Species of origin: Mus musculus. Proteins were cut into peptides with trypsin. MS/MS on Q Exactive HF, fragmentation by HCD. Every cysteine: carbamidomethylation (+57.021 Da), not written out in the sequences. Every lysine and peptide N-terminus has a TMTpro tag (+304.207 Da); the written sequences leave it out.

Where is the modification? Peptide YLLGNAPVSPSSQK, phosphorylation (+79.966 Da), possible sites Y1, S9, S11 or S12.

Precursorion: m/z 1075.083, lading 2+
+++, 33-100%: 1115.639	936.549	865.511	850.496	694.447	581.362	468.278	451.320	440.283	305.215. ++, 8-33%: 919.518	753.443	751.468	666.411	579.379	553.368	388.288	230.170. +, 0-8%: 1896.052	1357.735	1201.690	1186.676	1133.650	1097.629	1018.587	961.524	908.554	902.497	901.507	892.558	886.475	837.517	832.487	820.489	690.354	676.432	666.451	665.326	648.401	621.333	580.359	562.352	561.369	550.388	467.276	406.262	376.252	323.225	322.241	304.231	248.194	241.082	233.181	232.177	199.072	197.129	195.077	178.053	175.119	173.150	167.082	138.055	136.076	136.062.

y4 at 753.443 and y5 at 850.496 can be explained by S9 but not by S11. y3 at 666.411, y4 at 753.443 and y5 at 850.496 will fit S9 but will not fit S12. Supporting ion data: b1 at 468.278, b2 at 581.362 and b5 at 865.511. Fit: S9, not Y1. S9 is the modified position, so the peptide reads YLLGNAPVS[Phospho]PSSQK.

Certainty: 99%
Assignments:
- y1, 451.320
- y2, 579.379
- y3, 666.411
- y4, 753.443
- y5, 850.496
- b1, 468.278
- b2, 581.362
- b3, 694.447
- b4, 751.468
- b5, 865.511
- b6, 936.549
- y2-H2O, 561.369
- y2-NH3, 562.352
- y3-H2O, 648.401
- y5-H2O, 832.487
- y7-H3PO4, 1018.587
- y9-H3PO4, 1186.676
- y11-H3PO4, 1357.735
- b3-H2O, 676.432
- b6-NH3, 919.518
- b8-NH3, 1115.639
- b9-H3PO4, 1201.690
- a1, 440.283
- a2, 553.368
- a3, 666.451
- a5, 837.517
- a6, 908.554
- PV internal, 197.129
- imm. Y, 136.076
- whole tag, 305.215